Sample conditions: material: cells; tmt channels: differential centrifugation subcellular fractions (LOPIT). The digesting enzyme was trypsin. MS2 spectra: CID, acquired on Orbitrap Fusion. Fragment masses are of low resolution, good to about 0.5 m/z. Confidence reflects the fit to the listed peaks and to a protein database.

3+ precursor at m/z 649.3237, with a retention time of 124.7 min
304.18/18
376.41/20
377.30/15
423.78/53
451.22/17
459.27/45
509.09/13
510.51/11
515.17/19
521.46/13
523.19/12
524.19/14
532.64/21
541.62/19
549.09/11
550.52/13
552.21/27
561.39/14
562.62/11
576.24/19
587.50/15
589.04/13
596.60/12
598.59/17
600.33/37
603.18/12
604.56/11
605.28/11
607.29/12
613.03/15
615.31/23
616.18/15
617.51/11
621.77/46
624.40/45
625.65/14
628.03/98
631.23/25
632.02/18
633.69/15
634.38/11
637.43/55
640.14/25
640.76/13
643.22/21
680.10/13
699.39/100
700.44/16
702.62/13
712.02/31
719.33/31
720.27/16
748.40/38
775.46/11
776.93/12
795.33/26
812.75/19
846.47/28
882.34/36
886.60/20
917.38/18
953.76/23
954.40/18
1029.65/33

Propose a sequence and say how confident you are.
[+229.1629]-DIAAVFAM[+15.9949]SDQTFER [99%]

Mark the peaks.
[(699.39, "b5"), (459.27, "b7^2"), (624.40, "y10^2"), (748.40, "b12^2"), (600.33, "b4"), (882.34, "y7"), (846.47, "b6"), (552.21, "y4"), (795.33, "y6"), (886.60, "b14^2"), (576.24, "b9^2"), (515.17, "y8^2"), (304.18, "y2"), (451.22, "y3"), (700.44, "b5 iso1")]